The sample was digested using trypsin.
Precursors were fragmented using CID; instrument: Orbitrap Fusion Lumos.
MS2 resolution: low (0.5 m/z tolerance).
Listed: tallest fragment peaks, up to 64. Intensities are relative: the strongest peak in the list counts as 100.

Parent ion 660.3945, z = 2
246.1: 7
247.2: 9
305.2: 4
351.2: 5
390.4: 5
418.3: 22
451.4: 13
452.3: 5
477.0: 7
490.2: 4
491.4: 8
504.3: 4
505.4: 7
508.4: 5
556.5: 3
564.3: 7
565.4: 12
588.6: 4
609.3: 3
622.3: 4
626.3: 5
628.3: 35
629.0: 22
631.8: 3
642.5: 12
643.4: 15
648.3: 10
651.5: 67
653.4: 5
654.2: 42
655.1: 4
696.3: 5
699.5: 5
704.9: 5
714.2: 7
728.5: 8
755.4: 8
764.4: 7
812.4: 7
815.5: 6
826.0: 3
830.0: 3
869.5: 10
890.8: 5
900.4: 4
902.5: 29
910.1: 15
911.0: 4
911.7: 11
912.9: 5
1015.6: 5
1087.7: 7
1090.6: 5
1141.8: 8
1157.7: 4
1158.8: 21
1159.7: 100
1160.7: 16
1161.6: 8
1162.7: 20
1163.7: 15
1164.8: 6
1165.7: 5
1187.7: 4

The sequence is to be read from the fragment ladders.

The neutral mass of the precursor (m/z 660.3945, 2+) is 1318.774 Da.

y series, C-terminal residue first, counted from water plus a proton (19.018):
y1 451.4: +432.4 = K(+304.21)
y2 508.4: +57.0 = G
y3 565.4: +57.0 = G
y4 728.5: +163.1 = Y
y5 815.5: +87.0 = S
y6 902.5: +87.0 = S
Intact peptide (MH+) less the final y ion: 417.3 = L/I with the terminal +304.21

b ions read from the N-terminal end; the starting point is a proton (1.007):
b1 418.3: +417.3 = L/I with the terminal +304.21
b2 505.4: +87.1 = S
b4 755.4: +250.0 = a gap (could be C + F, or C + M(+15.99), or H + L/I, or S + Y, in either order)
b5 812.4: +57.0 = G
b6 869.5: +57.1 = G
The last b ion falls 432.3 short of MH+ minus water, which corresponds to K(+304.21)

(tmtpro)-LSSYGGK(tmtpro) matches; calculated mass 1318.774 Da. The ladders do not distinguish L from I.

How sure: 99%
Explained peaks: precursor-H2O++ = 651.5 | y6 = 902.5 | b1 = 418.3 | y1 = 451.4 | y3 = 565.4 | b6 = 869.5 | b4 = 755.4 | y2-NH3 = 491.4 | y4 = 728.5 | b2 = 505.4 | b5 = 812.4 | a3 = 564.3 | y5 = 815.5 | a1 = 390.4 | y2 = 508.4 | y1 M+1 = 452.3